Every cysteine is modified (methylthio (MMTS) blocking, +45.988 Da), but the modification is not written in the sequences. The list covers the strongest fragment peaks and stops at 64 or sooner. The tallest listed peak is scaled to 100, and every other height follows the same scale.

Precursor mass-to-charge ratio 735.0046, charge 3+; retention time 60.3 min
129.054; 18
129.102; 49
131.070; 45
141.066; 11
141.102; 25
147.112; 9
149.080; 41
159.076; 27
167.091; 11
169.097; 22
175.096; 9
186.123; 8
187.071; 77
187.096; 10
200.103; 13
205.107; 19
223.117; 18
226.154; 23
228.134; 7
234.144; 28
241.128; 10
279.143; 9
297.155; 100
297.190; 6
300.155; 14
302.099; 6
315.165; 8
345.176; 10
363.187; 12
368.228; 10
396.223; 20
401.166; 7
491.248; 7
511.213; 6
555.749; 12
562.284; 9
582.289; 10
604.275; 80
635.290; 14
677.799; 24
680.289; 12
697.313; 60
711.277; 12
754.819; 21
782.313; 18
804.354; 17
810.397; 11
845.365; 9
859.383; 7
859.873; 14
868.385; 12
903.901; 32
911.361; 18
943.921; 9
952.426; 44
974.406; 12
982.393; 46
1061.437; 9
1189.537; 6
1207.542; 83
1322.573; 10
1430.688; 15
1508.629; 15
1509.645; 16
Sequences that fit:
1. GEIPAQVGEDPKAEACAQESK [99%]
Modified residues: only the fixed ones
Chemical formula: C90H147N25O35S2
Monoisotopic mass: 2201.9933 Da
Precursor mass error: -0.6 ppm
Explained intensity: 72%
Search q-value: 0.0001
Precursor neutral mass: 2201.992 Da
Matched peaks: 129.102: y1-H2O | 141.102: int. PA-CO | 147.112: y1 | 159.076: a2 | 169.097: int. PA | 187.071: b2 | 200.103: int. AQ | 226.154: int. PK | 228.134: int. QV | 234.144: y2 | 297.155: int. PAQ | 297.190: int. PKA | 300.155: b3 | 302.099: int. GED | 345.176: y3-H2O | 363.187: y3 | 396.223: int. PAQV | 401.166: int. VGED | 491.248: y4 | 555.749: y10++ | 562.284: y5 | 582.289: int. PAQVGE | 604.275: y11++ | 635.290: y18+++ | 711.277: y6 | 754.819: y14++ | 782.313: y7 | 804.354: y15++ | 859.383: y16-H2O++ | 859.873: y16-NH3++ | 868.385: y16++ | 903.901: y17++ | 911.361: y8 | 943.921: y18-NH3++ | 952.426: y18++ | 982.393: y9 | 1189.537: y11-H2O | 1207.542: y11 | 1322.573: y12 | 1508.629: y14 | 1509.645: y14 iso1

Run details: Sample from Marchantia polymorpha. The proteins had been digested by trypsin. The mass spectrometer used was Orbitrap Exploris 480, with HCD as the fragmentation method.